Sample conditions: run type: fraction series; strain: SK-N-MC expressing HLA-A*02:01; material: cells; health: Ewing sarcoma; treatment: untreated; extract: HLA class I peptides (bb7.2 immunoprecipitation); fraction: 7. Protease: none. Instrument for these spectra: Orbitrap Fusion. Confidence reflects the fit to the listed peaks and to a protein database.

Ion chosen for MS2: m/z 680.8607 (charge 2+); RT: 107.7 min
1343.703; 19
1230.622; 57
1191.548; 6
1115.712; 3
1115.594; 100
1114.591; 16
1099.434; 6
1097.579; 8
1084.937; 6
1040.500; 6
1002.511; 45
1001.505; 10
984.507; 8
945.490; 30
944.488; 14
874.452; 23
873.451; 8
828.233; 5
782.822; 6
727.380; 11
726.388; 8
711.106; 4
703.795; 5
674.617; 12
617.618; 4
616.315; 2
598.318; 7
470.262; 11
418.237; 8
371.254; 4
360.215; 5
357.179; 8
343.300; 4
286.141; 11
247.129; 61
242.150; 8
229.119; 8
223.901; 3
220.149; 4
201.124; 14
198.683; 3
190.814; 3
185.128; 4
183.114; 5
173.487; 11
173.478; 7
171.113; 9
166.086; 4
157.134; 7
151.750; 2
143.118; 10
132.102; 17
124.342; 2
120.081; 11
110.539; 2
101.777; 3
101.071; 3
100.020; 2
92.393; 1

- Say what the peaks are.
  132.10 y1 +L, 247.13 y2 +D, 360.22 y3 +L, 185.13 b2 +AL, 242.15 b3 +G, 470.26 b5 +LD, 598.32 b6 +Q, 726.39 b7 +Q, 873.45 b8 +F, 944.49 b9 +A, 1001.51 b10 +G, 1114.59 b11 +L, 229.12 y2-H2O, 1097.58 b11-NH3, 157.13 a2, 286.14 internal GLD, 357.18 internal LDQ, 101.07 imm Q, 120.08 imm F

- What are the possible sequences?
  - ALGLDQQFAGLDL	0.99

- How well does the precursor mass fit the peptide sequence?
  Computed m/z 680.8590, giving +2.5 ppm error.

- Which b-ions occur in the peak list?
  b2, b3, b5, b6, b7, b8, b9, b10 and b11.

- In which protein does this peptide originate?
  ATP-dependent RNA helicase DDX3X (DDX3X, O00571), residues 9 to 21.

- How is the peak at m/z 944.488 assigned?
  m/z 944.488 corresponds to b9, i.e. the first 9 residues (ALGLDQQFA), charge 1+.